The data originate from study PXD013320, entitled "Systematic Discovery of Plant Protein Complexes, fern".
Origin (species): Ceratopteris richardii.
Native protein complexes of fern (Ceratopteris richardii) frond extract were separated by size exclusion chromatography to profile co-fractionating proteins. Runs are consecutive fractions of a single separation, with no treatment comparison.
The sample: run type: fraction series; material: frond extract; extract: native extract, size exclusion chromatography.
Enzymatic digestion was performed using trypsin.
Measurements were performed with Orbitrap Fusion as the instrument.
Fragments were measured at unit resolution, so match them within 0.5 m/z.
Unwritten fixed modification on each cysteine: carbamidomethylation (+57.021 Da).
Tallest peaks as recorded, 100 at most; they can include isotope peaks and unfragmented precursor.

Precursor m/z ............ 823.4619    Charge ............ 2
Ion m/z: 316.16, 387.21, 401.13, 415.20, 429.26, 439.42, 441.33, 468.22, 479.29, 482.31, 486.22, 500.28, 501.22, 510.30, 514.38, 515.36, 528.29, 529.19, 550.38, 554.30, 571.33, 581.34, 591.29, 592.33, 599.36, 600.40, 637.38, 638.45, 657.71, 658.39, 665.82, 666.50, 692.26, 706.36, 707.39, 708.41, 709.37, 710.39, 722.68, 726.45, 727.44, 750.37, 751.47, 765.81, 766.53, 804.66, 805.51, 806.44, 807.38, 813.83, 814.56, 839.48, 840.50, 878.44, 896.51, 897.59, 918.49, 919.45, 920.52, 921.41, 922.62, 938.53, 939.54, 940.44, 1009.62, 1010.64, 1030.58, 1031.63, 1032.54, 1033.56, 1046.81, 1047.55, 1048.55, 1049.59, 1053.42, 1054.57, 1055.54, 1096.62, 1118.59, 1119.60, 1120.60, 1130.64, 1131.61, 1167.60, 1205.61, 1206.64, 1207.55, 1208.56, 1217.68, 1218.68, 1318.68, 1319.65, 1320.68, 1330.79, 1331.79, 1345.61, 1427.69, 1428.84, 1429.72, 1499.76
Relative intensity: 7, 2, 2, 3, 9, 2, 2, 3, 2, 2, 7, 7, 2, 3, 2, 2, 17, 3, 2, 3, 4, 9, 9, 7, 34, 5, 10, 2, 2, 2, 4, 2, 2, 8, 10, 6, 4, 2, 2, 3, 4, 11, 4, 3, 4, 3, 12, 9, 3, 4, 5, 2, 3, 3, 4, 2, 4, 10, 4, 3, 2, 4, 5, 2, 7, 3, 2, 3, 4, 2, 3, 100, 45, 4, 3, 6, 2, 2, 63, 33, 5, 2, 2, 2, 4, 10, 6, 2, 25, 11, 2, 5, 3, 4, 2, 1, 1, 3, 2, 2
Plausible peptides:
1. SDIIVAPSILSANFAK (0.99)
Calculated mass: 1644.9087 Da
Intensity explained: 65%
Backbone bonds with an ion: 10 of 15
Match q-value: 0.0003
Precursor neutral mass: 1644.909 Da
Residues the ladder does not order: S1-I3, P7-I9, N13-F14
Annotated peaks:
316.16: b3
429.26: b4
479.29: y4
500.28: a5
510.30: b5-H2O
528.29: b5
529.19: b5 iso1
571.33: a6
581.34: b6-H2O
599.36: b6
600.40: b6 iso1
637.38: y6
638.45: y6 iso1
750.37: y7
751.47: y7 iso1
814.56: prec-H2O++
878.44: b9-H2O
896.51: b9
897.59: b9 iso1
1009.62: b10
1010.64: b10 iso1
1047.55: y10
1048.55: y10 iso1
1096.62: b11
1118.59: y11
1119.60: y11 iso1
1167.60: b12
1217.68: y12
1218.68: y12 iso1
1330.79: y13
1331.79: y13 iso1
1428.84: b14
1429.72: b14 iso1
1499.76: b15